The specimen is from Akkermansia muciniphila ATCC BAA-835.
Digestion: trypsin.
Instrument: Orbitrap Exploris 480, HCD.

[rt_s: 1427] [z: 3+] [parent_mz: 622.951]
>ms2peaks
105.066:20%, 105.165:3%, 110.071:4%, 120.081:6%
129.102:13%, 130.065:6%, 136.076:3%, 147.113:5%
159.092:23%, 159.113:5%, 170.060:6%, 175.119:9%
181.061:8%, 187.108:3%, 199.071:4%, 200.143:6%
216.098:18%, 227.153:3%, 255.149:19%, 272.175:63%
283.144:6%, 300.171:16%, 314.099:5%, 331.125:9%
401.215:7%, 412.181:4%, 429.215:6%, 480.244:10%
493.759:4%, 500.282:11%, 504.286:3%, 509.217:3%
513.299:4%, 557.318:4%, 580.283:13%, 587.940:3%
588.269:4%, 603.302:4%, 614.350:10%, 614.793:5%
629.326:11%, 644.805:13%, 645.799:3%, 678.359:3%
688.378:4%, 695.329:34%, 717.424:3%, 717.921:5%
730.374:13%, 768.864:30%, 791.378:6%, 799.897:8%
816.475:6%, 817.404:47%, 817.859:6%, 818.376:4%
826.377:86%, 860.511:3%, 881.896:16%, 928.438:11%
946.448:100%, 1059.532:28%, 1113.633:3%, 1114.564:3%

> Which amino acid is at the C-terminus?
That is arginine (R).

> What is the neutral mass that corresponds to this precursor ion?
M = (m/z − 1.00728) × 3 = 1865.831 Da.

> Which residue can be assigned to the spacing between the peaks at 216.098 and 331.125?
The match is aspartate (D): gap 115.027, residue mass 115.027.

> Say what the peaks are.
120.08 -> immonium F, 159.09 -> immonium W, 175.12 -> y1+, 199.07 -> b2-NH3+, 216.10 -> b2+, 314.10 -> b3-NH3+, 331.13 -> b3+, 480.24 -> y7++, 580.28 -> y9++, 603.30 -> y4+, 644.81 -> y10++, 695.33 -> y11++, 768.86 -> y12++, 817.86 -> y13-NH3++, 826.38 -> y13++, 881.90 -> y14-NH3++

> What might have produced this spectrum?
SQDFTEAEAREWQNR
Probability correct: 99%
Probably mixed in: WLESTEVEPR (2+), giving 300.17 -> b2+, 401.22 -> y3+, 429.22 -> b3+, 500.28 -> y4+, 629.33 -> y5+, 730.37 -> y6+, 817.40 -> y7+, 946.45 -> y8+, 1059.53 -> y9+